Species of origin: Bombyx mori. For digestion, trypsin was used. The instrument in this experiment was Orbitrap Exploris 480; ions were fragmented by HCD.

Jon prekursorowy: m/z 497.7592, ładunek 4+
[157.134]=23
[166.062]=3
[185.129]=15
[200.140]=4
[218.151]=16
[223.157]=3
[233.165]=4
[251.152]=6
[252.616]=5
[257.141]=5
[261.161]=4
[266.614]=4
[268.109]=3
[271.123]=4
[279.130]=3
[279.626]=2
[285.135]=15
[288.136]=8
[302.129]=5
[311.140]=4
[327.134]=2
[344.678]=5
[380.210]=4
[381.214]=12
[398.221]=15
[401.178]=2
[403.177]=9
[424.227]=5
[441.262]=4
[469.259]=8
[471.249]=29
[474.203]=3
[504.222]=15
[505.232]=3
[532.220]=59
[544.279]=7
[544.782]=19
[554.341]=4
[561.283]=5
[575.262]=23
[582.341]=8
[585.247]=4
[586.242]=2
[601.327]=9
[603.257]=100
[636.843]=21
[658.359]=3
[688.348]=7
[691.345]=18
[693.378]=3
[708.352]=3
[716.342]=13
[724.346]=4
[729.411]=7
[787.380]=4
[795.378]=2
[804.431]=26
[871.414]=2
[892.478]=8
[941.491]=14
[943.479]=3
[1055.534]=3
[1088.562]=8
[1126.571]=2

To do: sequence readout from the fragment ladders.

The precursor m/z of 497.7592 at charge 4+ translates to a neutral mass of 1987.008 Da.

y series | from C-terminus | start H2O + H+ (19.018):
y2 218.151: +199.133 = possibly A + K
y3 381.214: +163.063 = Y
y4 544.279: +163.065 = Y
y5 691.345: +147.066 = F
y6 804.431: +113.086 = L/I
y7 941.491: +137.060 = H
y8 1088.562: +147.071 = F
Subtracting the last y ion from MH+: 899.45 = unidentified residues

The b ions, taken from the N-terminus, build up from a proton (1.007):
b? 403.177: +402.170 = unidentified residues
b? 532.220: +129.043 = E
b? 603.257: +71.037 = A
b? 716.342: +113.085 = L/I
b? 787.380: +71.038 = A

Across the two ladders, b 787.380 to the complement of y 1088.562: 113.08 = L/I

The steps fix <gap 402.170>EALALFHLFYY<gap 199.133>, where a mass stands for residues that they leave open. Any L could be I.

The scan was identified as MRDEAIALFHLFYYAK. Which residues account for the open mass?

The gap of 402.170 is MRD, calculated 402.169.
The gap of 199.133 is AK, calculated 199.132.
Whole peptide: calculated 1987.003 Da, measured 1987.008.

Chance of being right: 0.99
Peak identities: [(603.257, "b5"), (532.220, "b4"), (471.249, "y7 2+"), (804.431, "y6"), (157.134, "AI-CO internal"), (575.262, "a5"), (636.843, "y10 2+"), (544.782, "y8 2+"), (691.345, "y5"), (218.151, "y2"), (285.135, "FH internal"), (185.129, "AI internal"), (398.221, "LFH internal"), (504.222, "a4"), (941.491, "y7"), (716.342, "b6"), (381.214, "y3"), (403.177, "b3"), (601.327, "y9 2+"), (1088.562, "y8"), (469.259, "ALFH internal"), (688.348, "a6"), (544.279, "y4"), (251.152, "HL internal"), (257.141, "FH-CO internal"), (302.129, "b5 2+"), (424.227, "LFY internal"), (561.283, "HLFY internal"), (233.165, "LF-CO internal"), (585.247, "b5-H2O"), (787.380, "b7"), (200.140, "y2-H2O"), (311.140, "FY internal"), (261.161, "LF internal"), (266.614, "b4 2+"), (271.123, "b2-NH3"), (474.203, "FYY internal"), (223.157, "HL-CO internal"), (401.178, "RDE internal"), (327.134, "YY internal")]